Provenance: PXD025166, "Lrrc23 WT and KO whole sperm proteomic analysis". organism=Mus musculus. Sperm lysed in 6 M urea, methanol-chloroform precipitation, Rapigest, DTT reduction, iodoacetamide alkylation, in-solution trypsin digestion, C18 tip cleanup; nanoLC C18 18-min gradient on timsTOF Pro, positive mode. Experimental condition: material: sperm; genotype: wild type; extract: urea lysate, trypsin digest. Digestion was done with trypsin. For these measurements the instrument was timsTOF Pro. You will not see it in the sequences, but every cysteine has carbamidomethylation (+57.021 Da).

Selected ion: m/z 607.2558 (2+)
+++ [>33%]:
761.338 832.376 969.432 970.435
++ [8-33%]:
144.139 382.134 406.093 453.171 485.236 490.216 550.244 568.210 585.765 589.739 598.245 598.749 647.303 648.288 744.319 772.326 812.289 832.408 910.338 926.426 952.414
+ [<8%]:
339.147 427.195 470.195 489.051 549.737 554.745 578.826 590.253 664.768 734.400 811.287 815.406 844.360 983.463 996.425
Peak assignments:
647.303 → y5+
761.338 → y6+
832.376 → y7+
969.432 → y8+
549.737 → y9++
382.134 → b3+
453.171 → b4+
811.287 → b7+
910.338 → b8+
744.319 → y6-NH3+
952.414 → y8-NH3+
598.245 → precursor-H2O++
598.749 → precursor-NH3++
970.435 → y8+ M+1
Rank 1: DEHANEDVER (prob. 99%)
Formula: C47H72N16O22 | Bonds covered: 7 of 9 | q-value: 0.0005 | Taxon: Mus musculus | Observed mass: 1212.497 Da